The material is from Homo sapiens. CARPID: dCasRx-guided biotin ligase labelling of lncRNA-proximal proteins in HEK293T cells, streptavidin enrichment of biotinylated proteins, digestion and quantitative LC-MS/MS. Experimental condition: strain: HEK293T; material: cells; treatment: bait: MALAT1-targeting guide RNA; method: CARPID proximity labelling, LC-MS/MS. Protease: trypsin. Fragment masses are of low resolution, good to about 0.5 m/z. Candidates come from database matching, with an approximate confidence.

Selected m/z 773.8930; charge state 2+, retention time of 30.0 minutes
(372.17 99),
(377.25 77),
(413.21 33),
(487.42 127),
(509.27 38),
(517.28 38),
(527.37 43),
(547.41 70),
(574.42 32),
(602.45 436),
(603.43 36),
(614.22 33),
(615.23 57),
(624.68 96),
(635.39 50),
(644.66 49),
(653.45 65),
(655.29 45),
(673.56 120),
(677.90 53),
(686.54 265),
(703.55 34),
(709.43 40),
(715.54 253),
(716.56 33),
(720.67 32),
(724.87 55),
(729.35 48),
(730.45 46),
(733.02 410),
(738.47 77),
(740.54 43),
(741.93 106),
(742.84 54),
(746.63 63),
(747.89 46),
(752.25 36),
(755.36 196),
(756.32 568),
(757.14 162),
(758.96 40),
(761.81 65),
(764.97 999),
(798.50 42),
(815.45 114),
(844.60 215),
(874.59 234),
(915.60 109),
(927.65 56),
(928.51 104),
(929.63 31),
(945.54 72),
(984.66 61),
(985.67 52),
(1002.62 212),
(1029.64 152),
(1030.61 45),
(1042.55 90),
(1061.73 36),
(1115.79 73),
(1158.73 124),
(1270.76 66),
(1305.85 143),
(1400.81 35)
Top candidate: QIM[Oxidation]ENAEIN[Deamidated]NIIK, probability 95%; QIM[Oxidation]ENAEINN[Deamidated]IIK, probability 5%
Modifications: oxidation on M3 and deamidation on N9; Matched intensity: 46%; Bonds covered: 8 of 12; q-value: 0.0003; Measured neutral mass: 1545.771 Da; Residues the ladder does not order: Q1-I2, N10-K13
Ion assignments, assuming the first:
ion	m/z
b_3-NH3	372.17
y_4	487.42
y_5	602.45
y_5 isotope	603.43
y_11++	653.45
b_6	703.55
y_6	715.54
y_6 isotope	716.56
p-H2O++	764.97
b_7-NH3	815.45
y_7	844.60
y_8	915.60
b_8-H2O	927.65
b_8-NH3	928.51
b_8-NH3 isotope	929.63
b_8	945.54
y_9	1029.64
y_9 isotope	1030.61
b_9-H2O	1042.55
y_10	1158.73
b_11-NH3	1270.76
y_11	1305.85